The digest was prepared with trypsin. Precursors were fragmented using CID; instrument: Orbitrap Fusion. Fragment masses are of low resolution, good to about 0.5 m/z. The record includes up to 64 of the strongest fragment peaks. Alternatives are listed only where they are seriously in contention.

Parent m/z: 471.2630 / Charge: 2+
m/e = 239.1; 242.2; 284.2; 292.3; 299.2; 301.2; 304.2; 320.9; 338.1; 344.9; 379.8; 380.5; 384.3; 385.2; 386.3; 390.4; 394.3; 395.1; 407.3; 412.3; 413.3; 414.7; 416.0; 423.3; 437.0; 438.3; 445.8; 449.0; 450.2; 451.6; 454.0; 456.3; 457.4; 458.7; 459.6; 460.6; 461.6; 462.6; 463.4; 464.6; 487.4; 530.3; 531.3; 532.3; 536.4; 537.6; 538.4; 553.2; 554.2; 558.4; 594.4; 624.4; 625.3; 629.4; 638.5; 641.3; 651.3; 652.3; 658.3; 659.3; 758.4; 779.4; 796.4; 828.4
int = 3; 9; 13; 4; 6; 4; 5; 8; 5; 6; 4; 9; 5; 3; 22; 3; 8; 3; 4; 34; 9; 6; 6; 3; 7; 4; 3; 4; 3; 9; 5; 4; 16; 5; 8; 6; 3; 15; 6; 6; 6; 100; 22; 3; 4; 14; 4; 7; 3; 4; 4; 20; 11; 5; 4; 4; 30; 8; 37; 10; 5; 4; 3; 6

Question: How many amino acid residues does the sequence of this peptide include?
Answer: 8 residues in total.

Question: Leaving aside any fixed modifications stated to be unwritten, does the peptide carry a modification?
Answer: Nope.

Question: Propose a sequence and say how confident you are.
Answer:
* LGIQPEER - 0.99

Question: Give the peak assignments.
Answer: 284.2 = b3, 304.2 = y2, 320.9 = y5-18^2, 386.3 = y6^2, 394.3 = b4-18, 412.3 = b4, 413.3 = b4 13C, 462.6 = prec-18^2, 530.3 = y4, 531.3 = y4 13C, 638.5 = b6, 641.3 = y5-17, 658.3 = y5, 659.3 = y5 13C, 828.4 = y7

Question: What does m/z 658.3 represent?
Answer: m/z 658.3: y5, the last 5 residues (QPEER), charge 1+.